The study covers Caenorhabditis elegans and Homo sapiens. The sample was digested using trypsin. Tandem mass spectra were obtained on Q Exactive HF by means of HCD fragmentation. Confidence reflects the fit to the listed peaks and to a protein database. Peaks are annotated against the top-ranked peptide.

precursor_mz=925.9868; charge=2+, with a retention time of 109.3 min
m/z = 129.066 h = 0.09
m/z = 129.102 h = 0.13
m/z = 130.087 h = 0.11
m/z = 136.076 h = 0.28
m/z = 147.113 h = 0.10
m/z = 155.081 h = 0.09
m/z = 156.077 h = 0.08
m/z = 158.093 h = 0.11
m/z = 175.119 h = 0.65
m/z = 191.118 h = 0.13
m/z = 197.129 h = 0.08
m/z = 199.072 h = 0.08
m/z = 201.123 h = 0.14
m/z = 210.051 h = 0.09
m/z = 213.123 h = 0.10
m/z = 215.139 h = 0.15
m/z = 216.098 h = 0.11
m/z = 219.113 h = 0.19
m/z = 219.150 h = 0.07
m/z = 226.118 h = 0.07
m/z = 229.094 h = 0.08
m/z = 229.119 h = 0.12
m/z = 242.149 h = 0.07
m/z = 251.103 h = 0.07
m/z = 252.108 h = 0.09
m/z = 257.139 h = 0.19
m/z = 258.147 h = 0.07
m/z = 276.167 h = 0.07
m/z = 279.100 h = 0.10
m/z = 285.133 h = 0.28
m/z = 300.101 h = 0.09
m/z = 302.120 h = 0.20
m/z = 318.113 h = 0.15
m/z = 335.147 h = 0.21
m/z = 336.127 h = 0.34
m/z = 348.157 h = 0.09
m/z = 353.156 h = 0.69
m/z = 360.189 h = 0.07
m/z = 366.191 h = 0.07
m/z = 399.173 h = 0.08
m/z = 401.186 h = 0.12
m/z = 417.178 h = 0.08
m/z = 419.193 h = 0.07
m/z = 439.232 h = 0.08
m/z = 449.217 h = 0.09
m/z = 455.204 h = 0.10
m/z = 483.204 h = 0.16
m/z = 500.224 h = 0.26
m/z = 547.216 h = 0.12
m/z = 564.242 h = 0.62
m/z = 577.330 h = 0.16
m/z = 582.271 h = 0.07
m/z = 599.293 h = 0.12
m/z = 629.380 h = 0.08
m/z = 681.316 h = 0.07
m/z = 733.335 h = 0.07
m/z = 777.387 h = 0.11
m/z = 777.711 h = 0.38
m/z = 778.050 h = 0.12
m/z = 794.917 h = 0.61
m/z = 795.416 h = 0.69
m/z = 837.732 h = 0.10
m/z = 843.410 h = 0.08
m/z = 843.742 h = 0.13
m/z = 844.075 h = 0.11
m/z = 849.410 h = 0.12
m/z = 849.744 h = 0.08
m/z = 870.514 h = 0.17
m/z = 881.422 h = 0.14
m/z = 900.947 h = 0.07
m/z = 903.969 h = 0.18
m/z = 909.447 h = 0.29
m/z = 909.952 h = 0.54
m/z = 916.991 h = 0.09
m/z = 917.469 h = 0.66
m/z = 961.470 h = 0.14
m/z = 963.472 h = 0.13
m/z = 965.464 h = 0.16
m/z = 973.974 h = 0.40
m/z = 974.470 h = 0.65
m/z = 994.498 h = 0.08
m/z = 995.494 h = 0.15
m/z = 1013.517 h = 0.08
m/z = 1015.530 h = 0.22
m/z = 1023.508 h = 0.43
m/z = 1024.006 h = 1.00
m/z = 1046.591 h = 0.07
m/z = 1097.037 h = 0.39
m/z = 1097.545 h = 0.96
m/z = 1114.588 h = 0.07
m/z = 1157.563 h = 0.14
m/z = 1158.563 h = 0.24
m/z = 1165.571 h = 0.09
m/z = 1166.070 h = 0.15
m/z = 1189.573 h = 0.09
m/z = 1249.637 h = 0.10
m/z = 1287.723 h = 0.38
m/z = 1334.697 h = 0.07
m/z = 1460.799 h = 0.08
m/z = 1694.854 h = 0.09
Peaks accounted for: 136.076 is Y immonium | 158.093 is y1-NH3 | 175.119 is y1 | 276.167 is y2 | 360.189 is y3-NH3 | 449.217 is b3 | 547.216 is b4-NH3 | 564.242 is b4 | 916.991 is parent-H2O(2+) | 917.469 is parent-NH3(2+) | 961.470 is b8 | 1046.591 is y10 | 1189.573 is b10 | 1287.723 is y12 | 1694.854 is y15
Peptide: RYEDQIGVVETAITTR
Confidence: 99%
Mods: none
Elemental formula: C79H131N23O28
Mass error: +3.1 ppm
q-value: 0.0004
Protein: Dynein heavy chain, cytoplasmic (dhc-1, Q19020)
Protein positions: 534-549
Organism: Caenorhabditis elegans
Measured neutral mass: 1849.959 Da
Order taken from the database: Y2-E3, Q5-I6, G7-V8, V9-E10, T11-T14